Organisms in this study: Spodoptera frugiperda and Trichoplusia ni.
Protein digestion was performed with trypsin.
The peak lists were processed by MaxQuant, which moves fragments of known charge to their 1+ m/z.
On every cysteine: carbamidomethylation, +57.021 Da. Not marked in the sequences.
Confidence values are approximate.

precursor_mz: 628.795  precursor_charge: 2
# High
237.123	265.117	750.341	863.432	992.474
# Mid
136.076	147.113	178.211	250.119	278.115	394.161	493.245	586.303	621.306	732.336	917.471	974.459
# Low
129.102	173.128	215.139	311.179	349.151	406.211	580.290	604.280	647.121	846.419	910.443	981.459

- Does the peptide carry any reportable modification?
  Modifications to report: none.

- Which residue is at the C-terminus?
  Residue: lysine (K).

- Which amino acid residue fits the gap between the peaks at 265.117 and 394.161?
  The distance between the peaks is 129.044, which fits the residue mass of glutamate (E), 129.043.

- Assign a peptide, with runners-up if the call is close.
  TYELEQSCVK, firm

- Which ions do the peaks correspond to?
  129.102: y1-H2O | 136.076: imm. Y | 147.113: y1 | 237.123: a2 | 265.117: b2 | 394.161: b3 | 406.211: y3 | 493.245: y4 | 604.280: y5-NH3 | 621.306: y5 | 732.336: y6-H2O | 750.341: y6 | 863.432: y7 | 974.459: y8-H2O | 992.474: y8

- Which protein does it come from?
  Phosphorylase b kinase regulatory subunit (LOC118263639, A0A9R0E977, Spodoptera frugiperda), residues 74 to 83; it is shared, with other genes numbering 1.

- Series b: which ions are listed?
  b2 and b3.